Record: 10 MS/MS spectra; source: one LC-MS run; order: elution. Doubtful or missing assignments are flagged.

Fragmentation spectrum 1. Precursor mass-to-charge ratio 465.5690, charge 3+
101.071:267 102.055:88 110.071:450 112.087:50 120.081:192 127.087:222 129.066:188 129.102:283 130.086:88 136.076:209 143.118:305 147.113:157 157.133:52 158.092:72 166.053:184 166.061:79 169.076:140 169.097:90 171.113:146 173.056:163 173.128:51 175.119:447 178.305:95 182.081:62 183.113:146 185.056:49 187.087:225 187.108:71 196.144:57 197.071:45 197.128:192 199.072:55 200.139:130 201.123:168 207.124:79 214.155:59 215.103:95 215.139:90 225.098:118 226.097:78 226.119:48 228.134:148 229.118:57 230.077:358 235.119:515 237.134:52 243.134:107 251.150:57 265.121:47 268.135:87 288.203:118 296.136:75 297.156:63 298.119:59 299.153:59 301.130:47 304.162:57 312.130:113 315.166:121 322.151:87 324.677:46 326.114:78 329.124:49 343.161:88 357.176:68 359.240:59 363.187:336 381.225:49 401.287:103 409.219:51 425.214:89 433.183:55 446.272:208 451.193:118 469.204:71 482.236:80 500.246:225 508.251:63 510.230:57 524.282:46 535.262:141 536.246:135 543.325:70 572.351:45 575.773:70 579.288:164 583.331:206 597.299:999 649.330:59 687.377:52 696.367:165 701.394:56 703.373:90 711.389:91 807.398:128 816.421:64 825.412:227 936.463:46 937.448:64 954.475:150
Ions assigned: {"147.113": "y1 +K", "363.187": "y3 +SE", "500.246": "y4 +H", "597.299": "y5 +P", "299.153": "y5 2+", "696.367": "y6 +V", "825.412": "y7 +E", "129.066": "b2 +GA", "228.134": "b3 +V", "343.161": "b4 +D", "129.102": "y1-H2O", "130.086": "y1-NH3", "482.236": "y4-H2O", "579.288": "y5-H2O", "807.398": "y7-H2O", "575.773": "y11-NH3 2+", "101.071": "a2", "200.139": "a3", "315.166": "a4", "230.077": "DGG internal", "322.151": "PHS internal", "357.176": "GGIE internal", "451.193": "PHSE internal", "102.055": "imm(E)", "110.071": "imm(H)"}
Top candidate: GAVDGGIEVPHSEK (99%)
Error: +1.0 ppm | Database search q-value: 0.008

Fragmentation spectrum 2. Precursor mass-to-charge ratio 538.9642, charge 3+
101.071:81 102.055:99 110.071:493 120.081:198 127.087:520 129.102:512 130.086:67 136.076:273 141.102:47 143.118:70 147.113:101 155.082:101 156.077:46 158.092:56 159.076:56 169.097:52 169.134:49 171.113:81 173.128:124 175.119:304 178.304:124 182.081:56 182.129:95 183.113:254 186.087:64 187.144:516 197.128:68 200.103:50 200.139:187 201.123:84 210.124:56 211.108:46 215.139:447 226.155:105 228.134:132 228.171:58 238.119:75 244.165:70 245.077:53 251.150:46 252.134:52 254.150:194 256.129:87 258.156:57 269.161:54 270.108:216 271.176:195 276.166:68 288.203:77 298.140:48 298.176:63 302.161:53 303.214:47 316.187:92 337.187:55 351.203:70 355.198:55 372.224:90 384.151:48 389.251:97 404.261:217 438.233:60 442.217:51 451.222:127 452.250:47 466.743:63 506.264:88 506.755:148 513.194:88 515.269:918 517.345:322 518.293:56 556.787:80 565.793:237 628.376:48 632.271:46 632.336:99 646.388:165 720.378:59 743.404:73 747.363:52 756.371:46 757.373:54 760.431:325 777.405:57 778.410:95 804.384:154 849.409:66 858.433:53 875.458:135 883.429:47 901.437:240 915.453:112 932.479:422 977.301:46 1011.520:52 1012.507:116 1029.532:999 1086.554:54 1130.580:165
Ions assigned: nothing assigned
Top candidate: not identified

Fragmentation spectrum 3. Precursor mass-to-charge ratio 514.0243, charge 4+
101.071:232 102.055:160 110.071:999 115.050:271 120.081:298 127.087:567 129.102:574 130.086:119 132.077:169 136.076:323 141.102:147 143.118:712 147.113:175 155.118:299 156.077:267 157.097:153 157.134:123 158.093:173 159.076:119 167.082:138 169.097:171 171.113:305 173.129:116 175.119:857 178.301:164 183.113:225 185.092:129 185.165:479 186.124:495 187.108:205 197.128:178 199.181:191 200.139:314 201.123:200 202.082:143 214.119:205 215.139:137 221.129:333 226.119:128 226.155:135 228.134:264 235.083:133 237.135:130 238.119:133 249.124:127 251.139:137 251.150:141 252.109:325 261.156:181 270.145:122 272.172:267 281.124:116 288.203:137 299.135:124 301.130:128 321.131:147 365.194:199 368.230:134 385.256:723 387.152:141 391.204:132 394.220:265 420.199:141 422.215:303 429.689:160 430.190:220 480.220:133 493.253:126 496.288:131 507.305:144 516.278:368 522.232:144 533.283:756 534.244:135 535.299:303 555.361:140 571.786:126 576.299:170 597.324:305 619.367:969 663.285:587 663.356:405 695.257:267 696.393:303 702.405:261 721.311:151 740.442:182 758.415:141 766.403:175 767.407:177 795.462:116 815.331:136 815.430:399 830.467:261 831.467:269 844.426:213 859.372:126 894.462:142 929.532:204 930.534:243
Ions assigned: {"175.119": "y1 +R", "288.203": "y2 +L", "385.256": "y3 +P", "619.367": "y5 +PH", "766.403": "y6 +M(+15.99)", "894.462": "y7 +Q", "171.113": "b2 +AV", "422.215": "b4 +NH", "535.299": "b5 +I", "663.356": "b6 +Q", "158.093": "y1-NH3", "368.230": "y3-NH3", "702.405": "y6-CH4SO", "830.467": "y7-CH4SO", "929.532": "y8-CH4SO", "143.118": "a2", "394.220": "a4", "507.305": "a5", "281.124": "PSN-H2O internal", "299.135": "PSN internal", "365.194": "NHI internal", "493.253": "NHIQ internal", "101.071": "imm(Q)", "110.071": "imm(H)", "831.467": "y7-CH4SO 13C"}
Top candidate: AVNHIQPSNVVQM(+15.99)PHPLR (98%)
Error: -0.3 ppm | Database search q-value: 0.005 | Source protein: ER membrane protein complex subunit 7 beta-sandwich domain-containing protein (O3P69_000149, A0AAW0UW04)

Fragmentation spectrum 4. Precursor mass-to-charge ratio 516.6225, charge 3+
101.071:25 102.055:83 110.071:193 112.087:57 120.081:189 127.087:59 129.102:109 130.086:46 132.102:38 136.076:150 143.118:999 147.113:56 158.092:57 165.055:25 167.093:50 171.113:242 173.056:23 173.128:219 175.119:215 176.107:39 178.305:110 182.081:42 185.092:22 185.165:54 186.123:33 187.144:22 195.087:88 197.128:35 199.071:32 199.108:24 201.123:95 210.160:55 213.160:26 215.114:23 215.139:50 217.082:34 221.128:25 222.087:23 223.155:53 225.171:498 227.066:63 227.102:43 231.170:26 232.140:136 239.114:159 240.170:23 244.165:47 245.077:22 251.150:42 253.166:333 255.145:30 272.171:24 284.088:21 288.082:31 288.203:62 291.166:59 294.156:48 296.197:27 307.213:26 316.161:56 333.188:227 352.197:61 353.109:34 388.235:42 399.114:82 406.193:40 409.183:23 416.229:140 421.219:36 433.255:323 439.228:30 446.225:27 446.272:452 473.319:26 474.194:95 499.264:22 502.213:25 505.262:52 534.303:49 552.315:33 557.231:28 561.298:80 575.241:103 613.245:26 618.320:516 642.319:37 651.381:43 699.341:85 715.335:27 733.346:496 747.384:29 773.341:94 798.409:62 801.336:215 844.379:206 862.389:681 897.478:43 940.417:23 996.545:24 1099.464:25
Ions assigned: {"147.113": "y1 +K", "291.166": "y3 +SG", "406.193": "y4 +D", "505.262": "y5 +V", "642.319": "y6 +H", "699.341": "y7 +G", "798.409": "y8 +V", "897.478": "y9 +V", "996.545": "y10 +V", "239.114": "b2 +TH", "352.197": "b3 +I", "439.228": "b4 +S", "552.315": "b5 +I", "651.381": "b6 +V", "129.102": "y1-H2O", "130.086": "y1-NH3", "186.123": "y2-H2O", "195.087": "y4-NH3 2+", "421.219": "b4-H2O", "534.303": "b5-H2O", "110.071": "imm(H)"}
Top candidate: THISIVVVGHVDSGK (90%)
Error: -0.7 ppm | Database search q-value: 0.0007 | Source protein: Elongation factor 1-alpha (O3P69_014896, I6UGH0)

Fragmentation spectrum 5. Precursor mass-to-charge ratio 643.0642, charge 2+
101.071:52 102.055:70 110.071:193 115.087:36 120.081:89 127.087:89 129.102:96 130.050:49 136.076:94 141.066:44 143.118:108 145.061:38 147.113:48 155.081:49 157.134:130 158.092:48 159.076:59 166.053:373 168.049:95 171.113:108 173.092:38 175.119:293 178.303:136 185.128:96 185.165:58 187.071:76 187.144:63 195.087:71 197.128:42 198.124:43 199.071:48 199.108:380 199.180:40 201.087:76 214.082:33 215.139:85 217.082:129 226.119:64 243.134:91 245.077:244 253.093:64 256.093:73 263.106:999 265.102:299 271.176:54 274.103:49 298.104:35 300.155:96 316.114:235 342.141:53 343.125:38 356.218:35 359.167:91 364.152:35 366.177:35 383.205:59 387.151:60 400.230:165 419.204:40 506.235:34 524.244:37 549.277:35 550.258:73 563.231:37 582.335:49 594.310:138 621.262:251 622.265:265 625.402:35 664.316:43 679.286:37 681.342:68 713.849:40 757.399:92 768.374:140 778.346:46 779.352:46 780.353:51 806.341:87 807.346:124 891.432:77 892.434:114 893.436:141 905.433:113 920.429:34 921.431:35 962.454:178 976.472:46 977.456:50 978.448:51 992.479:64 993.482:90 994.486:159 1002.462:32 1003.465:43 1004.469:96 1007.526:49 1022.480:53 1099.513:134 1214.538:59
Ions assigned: nothing assigned
Top candidate: none found

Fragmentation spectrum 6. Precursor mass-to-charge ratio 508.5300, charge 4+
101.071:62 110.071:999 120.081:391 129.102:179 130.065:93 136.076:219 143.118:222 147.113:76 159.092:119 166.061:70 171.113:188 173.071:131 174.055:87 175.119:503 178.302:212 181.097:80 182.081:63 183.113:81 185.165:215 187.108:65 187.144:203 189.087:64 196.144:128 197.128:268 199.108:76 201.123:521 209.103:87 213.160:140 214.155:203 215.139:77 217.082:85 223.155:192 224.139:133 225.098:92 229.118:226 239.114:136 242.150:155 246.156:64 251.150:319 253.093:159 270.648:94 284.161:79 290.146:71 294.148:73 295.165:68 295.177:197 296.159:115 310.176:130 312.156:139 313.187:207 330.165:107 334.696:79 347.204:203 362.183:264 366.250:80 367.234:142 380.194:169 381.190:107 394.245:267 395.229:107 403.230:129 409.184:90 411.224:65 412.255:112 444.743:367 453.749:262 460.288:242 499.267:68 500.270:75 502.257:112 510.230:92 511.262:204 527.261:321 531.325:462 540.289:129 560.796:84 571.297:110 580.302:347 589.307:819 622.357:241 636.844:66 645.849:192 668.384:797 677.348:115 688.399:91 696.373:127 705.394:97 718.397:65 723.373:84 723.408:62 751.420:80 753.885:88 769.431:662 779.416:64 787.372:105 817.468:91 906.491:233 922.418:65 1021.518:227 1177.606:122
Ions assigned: {"175.119": "y1 +R", "246.156": "y2 +A", "347.204": "y3 +T", "460.288": "y4 +I", "531.325": "y5 +A", "668.384": "y6 +H", "334.696": "y6 2+", "769.431": "y7 +T", "906.491": "y8 +H", "453.749": "y8 2+", "1021.518": "y9 +D", "511.262": "y9 2+", "560.796": "y10 2+ +V", "1177.606": "y11 +G", "589.307": "y11 2+", "645.849": "y12 2+ +L", "696.373": "y13 2+ +T", "753.885": "y14 2+ +D", "242.150": "b2 +QL", "313.187": "b3 +A", "412.255": "b4 +V", "751.420": "y7-H2O", "444.743": "y8-H2O 2+", "502.257": "y9-H2O 2+", "580.302": "y11-H2O 2+", "636.844": "y12-H2O 2+", "224.139": "b2-H2O", "295.177": "b3-H2O", "296.159": "b3-NH3", "394.245": "b4-H2O", "395.229": "b4-NH3", "622.357": "b6-H2O", "723.408": "b7-H2O", "101.071": "a1", "214.155": "a2", "143.118": "AV-CO internal", "171.113": "AV internal", "185.165": "VL-CO internal", "187.144": "TL-CO internal", "189.087": "DT-CO internal", "197.128": "TL-H2O internal", "201.123": "LD-CO internal", "209.103": "HA internal", "213.160": "VL internal", "215.139": "TL internal", "217.082": "DT internal", "225.098": "DH-CO internal", "229.118": "LD internal", "239.114": "HT internal", "253.093": "DH internal", "312.156": "LDT-H2O internal", "330.165": "LDT internal", "409.184": "GVDH internal", "110.071": "imm(H)"}
Top candidate: QLAVLDTLGVDHTHAITAR (99%)
Error: +0.0 ppm | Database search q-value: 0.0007 | Source protein: Lipocalin/cytosolic fatty-acid binding domain-containing protein (O3P69_005042, A0AAW0UB58)

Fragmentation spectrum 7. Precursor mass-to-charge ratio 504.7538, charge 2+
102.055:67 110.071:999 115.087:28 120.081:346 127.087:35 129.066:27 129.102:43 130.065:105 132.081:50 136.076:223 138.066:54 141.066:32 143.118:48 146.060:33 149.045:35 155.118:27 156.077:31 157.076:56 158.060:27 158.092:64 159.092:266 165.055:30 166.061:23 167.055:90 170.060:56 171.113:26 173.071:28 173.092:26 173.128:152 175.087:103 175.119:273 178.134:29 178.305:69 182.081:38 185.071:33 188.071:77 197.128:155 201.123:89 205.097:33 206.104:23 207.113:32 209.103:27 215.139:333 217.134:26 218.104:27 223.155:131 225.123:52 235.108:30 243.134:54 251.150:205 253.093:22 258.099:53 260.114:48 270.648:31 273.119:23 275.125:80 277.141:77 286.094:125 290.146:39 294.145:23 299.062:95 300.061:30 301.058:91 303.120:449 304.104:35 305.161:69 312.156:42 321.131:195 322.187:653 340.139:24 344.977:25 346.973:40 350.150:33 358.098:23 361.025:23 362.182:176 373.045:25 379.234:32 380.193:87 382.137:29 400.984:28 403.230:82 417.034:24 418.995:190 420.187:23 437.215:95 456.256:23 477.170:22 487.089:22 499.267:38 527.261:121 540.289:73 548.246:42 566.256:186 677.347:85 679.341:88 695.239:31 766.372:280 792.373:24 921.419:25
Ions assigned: {"175.119": "y1 +R", "322.187": "y2 +F", "437.215": "y3 +D", "566.256": "y4 +E", "679.341": "y5 +L", "766.372": "y6 +S", "243.134": "b2 +EL", "158.092": "y1-NH3", "305.161": "y2-NH3", "420.187": "y3-NH3", "548.246": "y4-H2O", "225.123": "b2-H2O", "312.156": "b3-H2O", "102.055": "a1", "215.139": "a2", "120.081": "imm(F)"}
Top candidate: ELSLEDFR (99%)
Error: +0.7 ppm | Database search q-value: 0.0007

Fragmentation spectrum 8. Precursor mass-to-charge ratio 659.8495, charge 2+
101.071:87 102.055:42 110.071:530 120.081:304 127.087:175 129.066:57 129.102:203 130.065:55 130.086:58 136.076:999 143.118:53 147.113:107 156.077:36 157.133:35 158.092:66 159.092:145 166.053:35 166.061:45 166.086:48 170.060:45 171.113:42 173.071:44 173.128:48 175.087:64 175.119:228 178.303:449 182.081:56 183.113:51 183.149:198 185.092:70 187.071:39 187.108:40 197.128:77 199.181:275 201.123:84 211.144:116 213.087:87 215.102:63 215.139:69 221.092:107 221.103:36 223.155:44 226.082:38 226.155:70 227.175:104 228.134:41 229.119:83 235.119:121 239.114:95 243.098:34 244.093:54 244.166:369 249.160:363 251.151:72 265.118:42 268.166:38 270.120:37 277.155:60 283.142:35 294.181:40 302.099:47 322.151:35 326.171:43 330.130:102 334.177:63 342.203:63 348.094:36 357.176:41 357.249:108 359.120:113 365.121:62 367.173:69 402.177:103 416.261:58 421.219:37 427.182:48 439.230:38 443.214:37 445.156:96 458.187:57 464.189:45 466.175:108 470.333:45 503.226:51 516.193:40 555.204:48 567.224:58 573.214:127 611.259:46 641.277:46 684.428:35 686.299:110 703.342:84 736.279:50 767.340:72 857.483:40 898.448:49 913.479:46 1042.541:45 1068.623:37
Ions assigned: {"147.113": "y1 +K", "244.166": "y2 +P", "357.249": "y3 +L", "470.333": "y4 +I", "684.428": "y6 +VD", "1042.541": "y10", "277.155": "b2 +IY", "334.177": "b3 +G", "129.102": "y1-H2O", "130.086": "y1-NH3", "226.155": "y2-H2O", "249.160": "a2", "244.093": "GAD internal", "302.099": "ADD internal", "330.130": "DDV internal", "342.203": "DIL internal", "359.120": "GADD internal", "443.214": "DVDI internal", "445.156": "DDVD internal", "136.076": "imm(Y)"}
Top candidate: IYGADDVDILPK (99%)
Error: +2.1 ppm | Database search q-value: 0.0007 | Source protein: C-1-tetrahydrofolate synthase, cytoplasmic (O3P69_012202, A0AAW0TC43)

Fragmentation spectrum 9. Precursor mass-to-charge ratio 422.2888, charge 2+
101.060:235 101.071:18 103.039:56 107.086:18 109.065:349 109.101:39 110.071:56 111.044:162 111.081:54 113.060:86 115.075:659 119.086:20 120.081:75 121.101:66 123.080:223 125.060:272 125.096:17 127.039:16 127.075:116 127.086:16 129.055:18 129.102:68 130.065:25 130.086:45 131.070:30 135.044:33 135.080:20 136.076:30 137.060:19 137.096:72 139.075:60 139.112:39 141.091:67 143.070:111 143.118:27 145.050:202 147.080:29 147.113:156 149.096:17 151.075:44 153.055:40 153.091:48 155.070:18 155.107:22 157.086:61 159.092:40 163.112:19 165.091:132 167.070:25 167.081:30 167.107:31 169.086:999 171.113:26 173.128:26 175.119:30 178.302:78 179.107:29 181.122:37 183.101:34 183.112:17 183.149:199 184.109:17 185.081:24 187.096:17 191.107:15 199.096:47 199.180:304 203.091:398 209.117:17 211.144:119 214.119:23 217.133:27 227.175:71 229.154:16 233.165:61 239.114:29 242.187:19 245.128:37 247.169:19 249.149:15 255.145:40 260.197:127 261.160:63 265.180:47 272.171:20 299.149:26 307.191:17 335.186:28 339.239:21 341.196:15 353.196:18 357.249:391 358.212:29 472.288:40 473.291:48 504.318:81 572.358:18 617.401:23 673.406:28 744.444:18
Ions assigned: {"147.113": "y1 +K", "260.197": "y2 +L", "357.249": "y3 +P", "504.318": "y4 +F", "617.401": "y5 +L", "227.175": "b2 +LI", "129.102": "y1-H2O", "130.086": "y1-NH3", "242.187": "y2-H2O", "339.239": "y3-H2O", "199.180": "a2", "120.081": "imm(F)"}
Top candidate: LILFPLK (80%)

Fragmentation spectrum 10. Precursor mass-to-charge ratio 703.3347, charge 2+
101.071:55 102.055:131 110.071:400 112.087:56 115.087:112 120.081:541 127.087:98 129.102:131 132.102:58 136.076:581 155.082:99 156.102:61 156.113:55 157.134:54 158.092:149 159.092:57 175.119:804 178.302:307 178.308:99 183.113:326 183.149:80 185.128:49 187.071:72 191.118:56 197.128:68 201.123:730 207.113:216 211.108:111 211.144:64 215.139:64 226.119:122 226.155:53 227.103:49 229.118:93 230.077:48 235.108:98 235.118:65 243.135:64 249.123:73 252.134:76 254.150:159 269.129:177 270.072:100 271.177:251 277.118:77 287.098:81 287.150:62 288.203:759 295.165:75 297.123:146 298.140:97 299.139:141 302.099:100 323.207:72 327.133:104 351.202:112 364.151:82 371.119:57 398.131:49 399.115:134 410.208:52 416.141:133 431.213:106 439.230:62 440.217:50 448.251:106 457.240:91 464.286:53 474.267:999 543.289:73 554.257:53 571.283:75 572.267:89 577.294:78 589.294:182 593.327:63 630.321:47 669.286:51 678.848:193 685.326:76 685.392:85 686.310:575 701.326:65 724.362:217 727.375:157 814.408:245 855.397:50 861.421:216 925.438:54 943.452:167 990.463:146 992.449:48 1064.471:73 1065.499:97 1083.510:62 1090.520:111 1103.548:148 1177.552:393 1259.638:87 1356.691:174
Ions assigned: {"132.102": "y1 +L", "295.165": "y2 +Y", "814.408": "y6", "943.452": "y7 +E", "1090.520": "y8 +F", "1177.552": "y9 +S", "229.118": "b2 +EV", "925.438": "y7-H2O", "211.108": "b2-H2O", "298.140": "b3-H2O", "992.449": "b8-H2O", "102.055": "a1", "201.123": "a2", "364.151": "SFE internal", "112.087": "imm(R-NH3)", "120.081": "imm(F)", "136.076": "imm(Y)"}
Top candidate: EVSFEFRDTYL (90%)
Error: -0.9 ppm | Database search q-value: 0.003 | Source protein: 40S ribosomal protein S7 (O3P69_019265, A0AAW0SW28)

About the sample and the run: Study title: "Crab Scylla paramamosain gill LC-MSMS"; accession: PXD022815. The sample is from Scylla paramamosain. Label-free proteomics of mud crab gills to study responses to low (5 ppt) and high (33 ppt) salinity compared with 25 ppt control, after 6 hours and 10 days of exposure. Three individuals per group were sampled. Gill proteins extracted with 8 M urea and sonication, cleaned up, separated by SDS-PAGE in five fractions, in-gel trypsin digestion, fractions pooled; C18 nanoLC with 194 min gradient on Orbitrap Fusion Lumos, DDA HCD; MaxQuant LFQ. Protease: trypsin. Mass spectrometer Orbitrap Fusion Lumos, fragmentation HCD.